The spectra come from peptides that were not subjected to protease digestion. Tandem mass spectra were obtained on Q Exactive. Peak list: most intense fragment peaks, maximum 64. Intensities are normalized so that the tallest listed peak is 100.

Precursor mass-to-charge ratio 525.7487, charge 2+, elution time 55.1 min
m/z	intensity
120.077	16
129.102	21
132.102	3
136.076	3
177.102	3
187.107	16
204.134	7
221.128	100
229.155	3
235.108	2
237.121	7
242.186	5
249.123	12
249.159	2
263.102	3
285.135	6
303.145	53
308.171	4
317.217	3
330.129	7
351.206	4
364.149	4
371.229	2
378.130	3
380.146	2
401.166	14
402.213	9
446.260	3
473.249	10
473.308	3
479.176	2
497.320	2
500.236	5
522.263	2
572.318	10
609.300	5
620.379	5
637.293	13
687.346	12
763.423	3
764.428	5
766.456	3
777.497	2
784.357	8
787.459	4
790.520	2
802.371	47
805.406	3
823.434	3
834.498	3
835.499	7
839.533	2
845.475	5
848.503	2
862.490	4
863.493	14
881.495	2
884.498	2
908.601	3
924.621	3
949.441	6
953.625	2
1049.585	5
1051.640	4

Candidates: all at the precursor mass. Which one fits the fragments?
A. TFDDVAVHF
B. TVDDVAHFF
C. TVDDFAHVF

TFDDVAVHF, option A.

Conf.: secure
Ions assigned:
303.145 y2 +HF
402.213 y3 +V
473.249 y4 +A
572.318 y5 +V
687.346 y6 +D
802.371 y7 +D
949.441 y8 +F
249.123 b2 +TF
364.149 b3 +D
479.176 b4 +D
285.135 y2-H2O
784.357 y7-H2O
221.128 a2
235.108 internal FD-CO
263.102 internal FD
308.171 internal AVH
330.129 internal DDV
378.130 internal FDD
401.166 internal DDVA